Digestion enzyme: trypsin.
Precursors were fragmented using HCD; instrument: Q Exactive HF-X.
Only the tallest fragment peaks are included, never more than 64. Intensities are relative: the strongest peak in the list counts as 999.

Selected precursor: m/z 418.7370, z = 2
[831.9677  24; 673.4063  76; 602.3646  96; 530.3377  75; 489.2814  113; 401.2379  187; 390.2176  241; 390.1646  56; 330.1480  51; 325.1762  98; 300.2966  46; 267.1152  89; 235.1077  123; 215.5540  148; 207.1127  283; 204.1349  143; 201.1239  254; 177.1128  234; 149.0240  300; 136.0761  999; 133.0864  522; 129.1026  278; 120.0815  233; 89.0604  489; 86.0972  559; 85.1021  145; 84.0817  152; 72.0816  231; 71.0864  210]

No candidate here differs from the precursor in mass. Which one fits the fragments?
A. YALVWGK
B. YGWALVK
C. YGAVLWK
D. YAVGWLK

A, i.e. YALVWGK.

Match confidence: 99%
Matched peaks: y2 204.13, y3 390.22, y4 489.28, y5 602.36, y6 673.41, b2 235.11, y1-H2O 129.10, a2 207.11, imm. V 72.08, imm. K-NH3 84.08, imm. L/I 86.10, imm. Y 136.08